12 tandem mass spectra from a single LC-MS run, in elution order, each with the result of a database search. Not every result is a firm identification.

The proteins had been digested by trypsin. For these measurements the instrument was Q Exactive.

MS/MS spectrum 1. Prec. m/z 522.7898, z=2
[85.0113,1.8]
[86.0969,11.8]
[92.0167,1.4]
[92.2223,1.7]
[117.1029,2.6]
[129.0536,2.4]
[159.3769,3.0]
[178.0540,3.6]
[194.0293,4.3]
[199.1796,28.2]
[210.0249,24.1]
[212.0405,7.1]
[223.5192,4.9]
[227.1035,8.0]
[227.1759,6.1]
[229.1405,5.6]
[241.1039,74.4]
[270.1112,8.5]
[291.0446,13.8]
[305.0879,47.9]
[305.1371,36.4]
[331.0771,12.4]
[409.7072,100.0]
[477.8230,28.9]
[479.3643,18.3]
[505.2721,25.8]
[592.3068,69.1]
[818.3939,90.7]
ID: ILPESPNFK (0.85)
Modifications: none; Theoretical neutral mass: 1043.5651 Da; Error: -0.1 ppm; Bonds covered: 3 of 8; Order not shown by the fragments: P3-E4, P6-K9
Ions assigned:
86.0969,imm. L/I
199.1796,a(2)
227.1035,int(PE)
227.1759,b(2)
409.7072,y(7)^2
505.2721,y(4)
592.3068,y(5)
818.3939,y(7)

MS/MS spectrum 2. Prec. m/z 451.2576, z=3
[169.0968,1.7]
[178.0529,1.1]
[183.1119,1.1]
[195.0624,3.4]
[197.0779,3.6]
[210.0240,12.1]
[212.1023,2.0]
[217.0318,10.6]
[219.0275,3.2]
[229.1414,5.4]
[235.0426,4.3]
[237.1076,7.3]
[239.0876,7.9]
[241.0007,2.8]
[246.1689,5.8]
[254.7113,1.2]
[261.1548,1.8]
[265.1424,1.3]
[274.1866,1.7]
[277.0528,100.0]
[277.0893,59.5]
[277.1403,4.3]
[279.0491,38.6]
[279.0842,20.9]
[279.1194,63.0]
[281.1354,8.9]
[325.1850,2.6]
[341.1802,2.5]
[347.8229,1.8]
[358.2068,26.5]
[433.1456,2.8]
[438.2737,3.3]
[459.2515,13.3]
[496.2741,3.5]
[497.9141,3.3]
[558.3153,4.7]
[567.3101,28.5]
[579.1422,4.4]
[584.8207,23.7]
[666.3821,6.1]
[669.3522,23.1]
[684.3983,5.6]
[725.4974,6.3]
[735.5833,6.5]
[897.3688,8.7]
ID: APVGLEVQVTPNK (0.99)
Modifications: none; Theoretical neutral mass: 1350.7507 Da; Error: +0.2 ppm; Bonds covered: 9 of 12; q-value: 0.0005; Order not shown by the fragments: A1-P2, V3-G4, N12-K13
Ions assigned:
169.0968,b(2)
261.1548,y(2)
325.1850,b(4)
341.1802,y(3)-NH3
358.2068,y(3)
438.2737,b(5)
459.2515,y(4)
496.2741,int(PVGLE)
558.3153,y(5)
567.3101,b(6)
666.3821,b(7)
669.3522,y(6)-NH3

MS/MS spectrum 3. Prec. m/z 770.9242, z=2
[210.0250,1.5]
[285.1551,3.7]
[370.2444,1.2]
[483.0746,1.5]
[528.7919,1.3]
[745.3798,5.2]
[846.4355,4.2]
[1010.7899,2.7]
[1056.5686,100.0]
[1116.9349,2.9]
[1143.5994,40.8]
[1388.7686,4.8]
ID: LGNLSPLTGTNGQIR (0.90)
Modifications: none; Theoretical neutral mass: 1539.8369 Da; Error: -2.0 ppm; Bonds covered: 5 of 14; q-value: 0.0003; Order not shown by the fragments: L1-N3, P6-L7, G9-R15
Ions assigned:
285.1551,b(3)
528.7919,y(10)^2
745.3798,y(7)
846.4355,y(8)
1056.5686,y(10)
1143.5994,y(11)

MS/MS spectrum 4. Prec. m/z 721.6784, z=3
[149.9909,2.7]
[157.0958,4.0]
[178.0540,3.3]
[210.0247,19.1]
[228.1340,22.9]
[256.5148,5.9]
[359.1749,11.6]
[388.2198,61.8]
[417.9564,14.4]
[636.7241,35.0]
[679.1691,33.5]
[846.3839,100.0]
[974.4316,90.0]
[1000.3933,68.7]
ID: GVAMITTTDPSHGSC(+57.02)IFPGSK (0.90)
Modifications: carbamidomethylation on C15; Theoretical neutral mass: 2162.0136 Da; Error: -0.1 ppm; Bonds covered: 5 of 20; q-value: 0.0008; Order not shown by the fragments: G1-V2, T6-F17, P18-K21
Ions assigned:
157.0958,b(2)
228.1340,b(3)
359.1749,b(4)
388.2198,y(4)
846.3839,y(16)^2

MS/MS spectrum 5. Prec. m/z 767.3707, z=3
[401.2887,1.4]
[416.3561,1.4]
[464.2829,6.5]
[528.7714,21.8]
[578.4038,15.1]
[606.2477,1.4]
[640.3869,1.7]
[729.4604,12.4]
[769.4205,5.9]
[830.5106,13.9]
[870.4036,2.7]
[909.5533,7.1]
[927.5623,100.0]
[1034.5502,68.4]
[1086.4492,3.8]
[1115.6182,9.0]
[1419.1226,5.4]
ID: SGWDEYGINYGMPTSQLIIR (0.90)
Modifications: none; Theoretical neutral mass: 2299.0943 Da; Error: -1.8 ppm; Bonds covered: 5 of 19; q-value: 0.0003; Order not shown by the fragments: S1-Y10, G11-M12, S15-L17, I18-R20
Ions assigned:
401.2887,y(3)
464.2829,y(8)^2
729.4604,y(6)
830.5106,y(7)
909.5533,y(8)-H2O
927.5623,y(8)
1115.6182,y(10)

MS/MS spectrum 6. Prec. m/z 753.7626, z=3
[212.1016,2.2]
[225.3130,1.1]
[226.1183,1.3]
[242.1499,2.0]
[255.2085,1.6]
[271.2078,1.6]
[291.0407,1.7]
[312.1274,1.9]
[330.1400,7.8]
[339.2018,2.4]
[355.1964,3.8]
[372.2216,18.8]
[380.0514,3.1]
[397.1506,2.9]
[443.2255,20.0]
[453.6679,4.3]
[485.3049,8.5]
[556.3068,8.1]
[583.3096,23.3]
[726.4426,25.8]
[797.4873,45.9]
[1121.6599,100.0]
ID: NSQLLPSLGIDPNLAIQLPQK (0.90)
Modifications: none; Theoretical neutral mass: 2258.2634 Da; Error: +1.1 ppm; Bonds covered: 8 of 20; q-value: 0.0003; Order not shown by the fragments: N1-Q3, P6-D11, P12-L14, I16-Q17, P19-K21
Ions assigned:
212.1016,int(PN)
226.1183,int(PQ)
242.1499,int(QL)
312.1274,b(3)-H2O
330.1400,b(3)
339.2018,int(QLP)
355.1964,y(3)-NH3
372.2216,y(3)
443.2255,b(4)
485.3049,y(4)
556.3068,b(5)
583.3096,int(PSLGID)
726.4426,y(6)
797.4873,y(7)
1121.6599,y(10)

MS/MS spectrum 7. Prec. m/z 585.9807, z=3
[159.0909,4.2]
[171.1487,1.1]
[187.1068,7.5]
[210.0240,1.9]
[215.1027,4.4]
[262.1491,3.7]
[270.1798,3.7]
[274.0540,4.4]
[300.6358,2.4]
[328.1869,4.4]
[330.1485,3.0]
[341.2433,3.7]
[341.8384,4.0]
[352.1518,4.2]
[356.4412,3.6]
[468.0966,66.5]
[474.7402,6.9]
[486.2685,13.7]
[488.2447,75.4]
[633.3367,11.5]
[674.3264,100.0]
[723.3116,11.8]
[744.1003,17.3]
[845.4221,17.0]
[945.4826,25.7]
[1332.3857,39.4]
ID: DVIVGLVDTGIWPESR (0.90)
Modifications: none; Theoretical neutral mass: 1754.9203 Da; Error: -0.0 ppm; Bonds covered: 6 of 15; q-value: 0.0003; Order not shown by the fragments: D1-V2, V4-D8, T9-I11, P13-E14, S15-R16
Ions assigned:
159.0909,imm. W
187.1068,a(2)
215.1027,b(2)
262.1491,y(2)
270.1798,int(IVG)
328.1869,b(3)
488.2447,y(4)
674.3264,y(5)
945.4826,y(8)

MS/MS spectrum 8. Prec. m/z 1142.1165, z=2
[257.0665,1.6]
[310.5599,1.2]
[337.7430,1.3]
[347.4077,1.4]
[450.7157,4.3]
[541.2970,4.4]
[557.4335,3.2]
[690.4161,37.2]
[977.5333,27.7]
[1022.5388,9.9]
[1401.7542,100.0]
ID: AIGADLLNNPDLVATDPVISFK (0.60)
Ions assigned:
541.2970,b(6)
690.4161,y(6)
977.5333,y(9)
1401.7542,y(13)

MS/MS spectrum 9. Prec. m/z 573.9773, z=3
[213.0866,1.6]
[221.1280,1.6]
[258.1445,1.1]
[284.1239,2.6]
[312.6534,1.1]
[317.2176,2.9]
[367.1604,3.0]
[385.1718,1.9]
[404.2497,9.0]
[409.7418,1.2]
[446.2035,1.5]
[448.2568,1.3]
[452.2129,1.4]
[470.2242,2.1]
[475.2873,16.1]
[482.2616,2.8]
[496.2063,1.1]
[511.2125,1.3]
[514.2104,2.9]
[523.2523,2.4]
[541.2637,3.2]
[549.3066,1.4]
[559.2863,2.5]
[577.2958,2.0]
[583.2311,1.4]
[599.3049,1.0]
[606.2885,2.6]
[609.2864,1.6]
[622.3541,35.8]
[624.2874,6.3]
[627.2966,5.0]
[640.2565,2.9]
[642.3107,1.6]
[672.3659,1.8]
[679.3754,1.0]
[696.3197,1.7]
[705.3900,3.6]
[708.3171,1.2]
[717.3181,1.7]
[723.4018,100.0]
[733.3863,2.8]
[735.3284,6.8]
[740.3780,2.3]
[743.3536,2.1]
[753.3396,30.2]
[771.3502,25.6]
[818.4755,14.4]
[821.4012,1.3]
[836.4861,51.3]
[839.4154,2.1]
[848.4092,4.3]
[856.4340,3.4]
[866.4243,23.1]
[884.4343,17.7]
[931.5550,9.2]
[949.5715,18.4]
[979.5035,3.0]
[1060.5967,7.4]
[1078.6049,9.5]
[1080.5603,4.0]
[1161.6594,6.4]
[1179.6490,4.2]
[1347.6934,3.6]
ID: LGSPDATELLTFASGLK (0.99)
Modifications: none; Theoretical neutral mass: 1718.9091 Da; Error: +0.6 ppm; Bonds covered: 11 of 16; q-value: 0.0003; Order not shown by the fragments: L1-S3, P4-D5, G15-K17
Ions assigned:
213.0866,int(PD)
258.1445,b(3)
284.1239,int(PDA)
317.2176,y(3)
385.1718,int(PDAT)
404.2497,y(4)
409.7418,y(8)-H2O^2
452.2129,b(5)-H2O
470.2242,b(5)
475.2873,y(5)
514.2104,int(PDATE)
523.2523,b(6)-H2O
541.2637,b(6)
622.3541,y(6)
627.2966,int(PDATEL)
642.3107,b(7)
705.3900,y(7)-H2O
723.4018,y(7)
743.3536,a(8)
753.3396,b(8)-H2O
771.3502,b(8)
818.4755,y(8)-H2O
836.4861,y(8)
856.4340,a(9)
866.4243,b(9)-H2O
884.4343,b(9)
931.5550,y(9)-H2O
949.5715,y(9)
979.5035,b(10)-H2O
1060.5967,y(10)-H2O
1078.6049,y(10)
1080.5603,b(11)-H2O
1161.6594,y(11)-H2O
1179.6490,y(11)

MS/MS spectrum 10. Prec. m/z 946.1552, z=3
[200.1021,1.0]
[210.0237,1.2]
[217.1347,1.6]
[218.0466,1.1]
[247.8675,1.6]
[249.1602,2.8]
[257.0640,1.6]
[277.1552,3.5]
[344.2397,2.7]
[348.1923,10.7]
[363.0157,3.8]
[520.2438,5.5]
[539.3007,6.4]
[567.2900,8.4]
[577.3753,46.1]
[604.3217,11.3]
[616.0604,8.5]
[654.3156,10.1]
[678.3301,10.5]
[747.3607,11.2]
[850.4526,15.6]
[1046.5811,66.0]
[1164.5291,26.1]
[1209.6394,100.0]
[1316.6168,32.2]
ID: YIAVGNEVSPLNGNAQYVPFVINAMR (0.90)
Modifications: none; Theoretical neutral mass: 2835.4378 Da; Error: +2.1 ppm; Bonds covered: 7 of 25; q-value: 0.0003; Order not shown by the fragments: Y1-I2, V4-E7, V8-Q16, V18-P19, F20-V21, I22-R26
Ions assigned:
200.1021,int(AQ)
249.1602,a(2)
277.1552,b(2)
348.1923,b(3)
567.2900,int(PLNGNA)
604.3217,y(5)
747.3607,b(7)
850.4526,y(7)
1046.5811,y(9)
1209.6394,y(10)

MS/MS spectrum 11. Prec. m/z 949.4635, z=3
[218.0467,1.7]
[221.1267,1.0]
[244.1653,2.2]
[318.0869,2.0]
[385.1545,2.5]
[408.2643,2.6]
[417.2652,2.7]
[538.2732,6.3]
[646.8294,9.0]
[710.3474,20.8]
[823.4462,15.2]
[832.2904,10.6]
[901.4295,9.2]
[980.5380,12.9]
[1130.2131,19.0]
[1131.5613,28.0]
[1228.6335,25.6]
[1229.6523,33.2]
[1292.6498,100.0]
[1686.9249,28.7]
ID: TFAENVQSGLTVFC(+57.02)PTDGVITAFM(+15.99)PK (0.60)
Ions assigned:
221.1267,a(2)
244.1653,y(2)
538.2732,y(4)
646.8294,y(12)^2
710.3474,y(6)
823.4462,y(7)
1292.6498,y(12)

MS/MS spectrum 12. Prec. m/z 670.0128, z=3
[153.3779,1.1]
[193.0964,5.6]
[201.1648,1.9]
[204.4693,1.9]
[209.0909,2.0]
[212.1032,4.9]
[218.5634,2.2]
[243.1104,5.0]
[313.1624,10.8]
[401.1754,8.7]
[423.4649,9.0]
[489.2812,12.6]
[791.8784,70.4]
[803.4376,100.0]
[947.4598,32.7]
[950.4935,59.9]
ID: NQLSGSIPNFFNSLSNLR (0.60)
Ions assigned:
212.1032,int(PN)
243.1104,b(2)
489.2812,y(4)
803.4376,y(7)
950.4935,y(8)